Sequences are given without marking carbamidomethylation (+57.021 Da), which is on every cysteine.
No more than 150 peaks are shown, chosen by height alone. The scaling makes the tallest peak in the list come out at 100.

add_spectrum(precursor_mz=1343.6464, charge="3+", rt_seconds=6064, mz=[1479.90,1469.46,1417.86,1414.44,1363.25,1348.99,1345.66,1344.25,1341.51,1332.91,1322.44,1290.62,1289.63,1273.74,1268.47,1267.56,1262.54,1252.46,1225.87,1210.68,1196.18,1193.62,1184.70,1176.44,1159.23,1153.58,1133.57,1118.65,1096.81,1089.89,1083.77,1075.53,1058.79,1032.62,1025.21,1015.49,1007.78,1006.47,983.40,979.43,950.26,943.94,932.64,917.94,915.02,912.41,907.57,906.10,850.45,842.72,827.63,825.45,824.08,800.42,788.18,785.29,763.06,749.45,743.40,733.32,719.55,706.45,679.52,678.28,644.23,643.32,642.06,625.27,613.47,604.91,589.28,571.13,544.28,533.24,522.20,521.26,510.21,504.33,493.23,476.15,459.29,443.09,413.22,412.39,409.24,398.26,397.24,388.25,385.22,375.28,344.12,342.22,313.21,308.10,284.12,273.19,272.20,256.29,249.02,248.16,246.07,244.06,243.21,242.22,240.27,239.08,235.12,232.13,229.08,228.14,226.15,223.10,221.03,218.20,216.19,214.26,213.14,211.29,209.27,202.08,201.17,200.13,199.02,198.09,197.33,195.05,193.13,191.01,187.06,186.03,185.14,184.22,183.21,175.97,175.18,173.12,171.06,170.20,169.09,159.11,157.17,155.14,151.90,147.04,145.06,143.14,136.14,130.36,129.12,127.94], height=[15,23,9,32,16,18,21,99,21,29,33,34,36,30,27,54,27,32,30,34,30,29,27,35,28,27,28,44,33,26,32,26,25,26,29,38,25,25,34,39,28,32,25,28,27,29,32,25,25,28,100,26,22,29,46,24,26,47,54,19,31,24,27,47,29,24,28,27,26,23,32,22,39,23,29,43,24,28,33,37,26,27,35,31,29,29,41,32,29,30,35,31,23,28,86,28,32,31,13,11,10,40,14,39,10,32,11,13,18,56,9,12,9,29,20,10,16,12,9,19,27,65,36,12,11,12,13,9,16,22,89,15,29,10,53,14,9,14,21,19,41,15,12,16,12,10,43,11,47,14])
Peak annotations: 185.14 (b2); 284.12 (b3); 200.13 (y2-H2O); 743.40 (b21+++); 129.12 (y1-H2O); 678.28 (y6); 136.14 (Imm-Y); 157.17 (a2); 979.43 (b18++); 1015.49 (b19++); 1289.63 (b12); 413.22 (b4); 1176.44 (b11); 1290.62 (b12 M+1); 983.40 (y9); 256.29 (a3); 912.41 (y8); 218.20 (y2); 625.27 (b6-H2O); 825.45 (y7); 510.21 (b5-H2O); 643.32 (b6); 1469.46 (y14); 1341.51 (y12); 147.04 (y1)
Possible peptides:
1. IAVEDDPDSPHLLADKIQAVVYVAGAENDASFTEDDAK, 90%
Precursor mass error: -0.0 ppm | Explained intensity: 23% | Backbone bonds with an ion: 17 of 37 | Source protein: Hydrolase (MSMEG_2669, A0QVR8) | Position in protein: 156-193 | Organism: Mycolicibacterium smegmatis | Neutral mass: 4027.917 Da | Stretches of unproven order: I1-A2, P7-H11, L13-Q18, Y22-A24, G25-A26, E27-D29, T33-D36

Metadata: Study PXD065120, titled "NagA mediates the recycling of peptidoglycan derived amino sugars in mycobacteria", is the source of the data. Sampled organism(s): Mycolicibacterium smegmatis. Conditions of this sample: material: whole cells; medium: Middlebrook 7H9; time: mid-exponential phase (OD600 0.8); genotype: nagA deletion mutant. Digested with trypsin. The data come from Orbitrap Fusion. Low-resolution MS/MS; allow 0.5 m/z on fragment masses.